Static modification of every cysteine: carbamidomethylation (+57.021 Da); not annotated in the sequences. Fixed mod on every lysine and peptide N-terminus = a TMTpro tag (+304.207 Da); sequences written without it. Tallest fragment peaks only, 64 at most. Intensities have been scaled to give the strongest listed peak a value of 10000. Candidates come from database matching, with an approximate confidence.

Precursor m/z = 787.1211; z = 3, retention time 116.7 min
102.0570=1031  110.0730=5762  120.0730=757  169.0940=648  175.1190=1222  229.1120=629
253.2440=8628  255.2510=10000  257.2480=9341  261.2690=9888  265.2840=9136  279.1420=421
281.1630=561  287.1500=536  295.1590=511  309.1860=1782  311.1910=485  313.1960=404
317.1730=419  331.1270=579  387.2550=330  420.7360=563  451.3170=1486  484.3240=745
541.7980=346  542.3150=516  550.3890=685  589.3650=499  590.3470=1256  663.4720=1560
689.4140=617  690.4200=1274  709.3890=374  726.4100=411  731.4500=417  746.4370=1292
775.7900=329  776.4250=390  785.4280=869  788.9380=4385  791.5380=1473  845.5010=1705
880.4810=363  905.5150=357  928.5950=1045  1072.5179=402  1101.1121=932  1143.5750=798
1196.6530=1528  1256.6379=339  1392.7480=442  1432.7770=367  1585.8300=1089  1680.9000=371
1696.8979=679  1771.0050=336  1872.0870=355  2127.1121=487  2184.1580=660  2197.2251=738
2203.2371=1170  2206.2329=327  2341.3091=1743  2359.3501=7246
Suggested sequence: EGVVGVTEEQVHQIVK, 0.99
Modifications: only the fixed ones
Formula: C92[13C]14H177N23[15N]4O32
Calculated mass: 2358.3404 Da
Mass error: +0.5 ppm
Intensity explained: 23%
Protein match: Protein unc-84-like B (Sun2, G3I2J5)
Location: 531-546
Order not shown by the fragments: E1-V3, T7-V11
Annotated peaks: 451.3170 (y1), 550.3890 (y2), 663.4720 (y3), 791.5380 (y4), 928.5950 (y5), 590.3470 (b3), 689.4140 (b4), 746.4370 (b5), 845.5010 (b6), 1696.8979 (b13), 2359.3501 (prec), 110.0730 (Imm-H)

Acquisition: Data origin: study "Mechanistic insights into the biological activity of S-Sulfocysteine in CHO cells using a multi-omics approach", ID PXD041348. The specimen is from Cricetulus griseus. Sample conditions: run type: fraction series; strain: CHO-K1 GS; material: cells; extract: tryptic peptides, high pH reversed-phase fraction; fraction: fraction 2. Enzymatic digestion was performed using trypsin. The data come from timsTOF Pro.